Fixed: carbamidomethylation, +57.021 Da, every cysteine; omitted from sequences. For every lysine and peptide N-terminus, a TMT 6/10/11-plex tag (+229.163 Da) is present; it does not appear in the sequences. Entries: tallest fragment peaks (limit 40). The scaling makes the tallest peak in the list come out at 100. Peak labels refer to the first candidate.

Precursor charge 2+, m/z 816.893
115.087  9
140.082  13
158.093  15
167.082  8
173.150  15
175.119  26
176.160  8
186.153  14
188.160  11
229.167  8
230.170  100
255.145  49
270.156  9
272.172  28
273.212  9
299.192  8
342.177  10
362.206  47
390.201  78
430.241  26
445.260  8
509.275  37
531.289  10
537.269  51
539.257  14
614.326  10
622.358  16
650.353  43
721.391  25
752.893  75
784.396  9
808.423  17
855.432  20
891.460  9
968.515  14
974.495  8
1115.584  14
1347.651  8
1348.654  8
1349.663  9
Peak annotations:
- 175.119: y1 +R
- 272.172: y2 +P
- 430.241: y4 +AS
- 531.289: y5 +T
- 390.201: b1 +C
- 537.269: b2 +F
- 650.353: b3 +L
- 721.391: b4 +A
- 808.423: b5 +S
- 158.093: y1-NH3
- 255.145: y2-NH3
- 342.177: y3-NH3
- 614.326: y6-CH4SO
- 891.460: b6-CH4SO
- 362.206: a1
- 509.275: a2
- 622.358: a3
- 230.170: whole tag
Ranked matches:
  CFLASM(+15.99)M(+15.99)TASPR (0.99)
Formula: C65[13C]4H114N17[15N]O21S3; Intensity explained: 67%; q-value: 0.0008; Protein match: Tr-type G domain-containing protein (EMIHUDRAFT_420527, R1DK71); Organism: Emiliania huxleyi; Order not fixed by the main ion series: A9-S10

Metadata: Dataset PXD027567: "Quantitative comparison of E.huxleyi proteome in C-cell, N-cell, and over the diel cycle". The sample was obtained from Emiliania huxleyi. Cleaved with trypsin. Peptides were fragmented with HCD and the spectra were recorded on Q Exactive HF.